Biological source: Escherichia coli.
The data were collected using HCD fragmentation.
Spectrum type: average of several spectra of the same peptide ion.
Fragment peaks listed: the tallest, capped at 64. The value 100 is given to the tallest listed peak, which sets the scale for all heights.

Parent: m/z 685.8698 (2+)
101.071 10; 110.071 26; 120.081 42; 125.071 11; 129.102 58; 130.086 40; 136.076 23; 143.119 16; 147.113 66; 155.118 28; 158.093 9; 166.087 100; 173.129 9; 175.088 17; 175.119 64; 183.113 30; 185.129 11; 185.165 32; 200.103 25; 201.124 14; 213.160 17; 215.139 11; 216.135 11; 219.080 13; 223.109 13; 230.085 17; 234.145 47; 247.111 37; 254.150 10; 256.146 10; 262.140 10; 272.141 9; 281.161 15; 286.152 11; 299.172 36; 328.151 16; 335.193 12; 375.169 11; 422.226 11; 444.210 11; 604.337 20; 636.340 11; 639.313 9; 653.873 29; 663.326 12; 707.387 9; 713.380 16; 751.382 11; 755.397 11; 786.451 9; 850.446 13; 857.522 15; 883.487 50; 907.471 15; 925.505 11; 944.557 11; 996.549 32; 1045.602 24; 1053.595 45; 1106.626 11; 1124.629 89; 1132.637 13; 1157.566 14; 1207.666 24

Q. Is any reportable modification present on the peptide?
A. Yes, the following: oxidation on M2 and a sodium ion in place of a proton on the C-terminus.

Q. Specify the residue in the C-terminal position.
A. Lysine, written K.

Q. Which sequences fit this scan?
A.
1. VM(ox)AGLGIAVVSTSK plus a sodium ion in place of a proton (+21.982 Da), site not determined | 99%

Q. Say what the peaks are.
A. 444.210 is y4, 713.380 is y7, 883.487 is y9, 1053.595 is y11, 1124.629 is y12, 636.340 is y13++, 247.111 is b2, 375.169 is b4, 1106.626 is y12-H2O, 1207.666 is y13-CH4SO, 604.337 is y13-CH4SO++, 183.113 is b2-CH4SO, 254.150 is b3-CH4SO, 653.873 is p-CH4SO++, 299.172 is int AGLG

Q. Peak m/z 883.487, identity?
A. The ion at m/z 883.487 is y9, corresponding to the last 9 residues (GIAVVSTSK), charge 1+.

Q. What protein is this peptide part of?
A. Small ribosomal subunit protein uS8 (rpsH, P0A7W7), residues 95 to 108.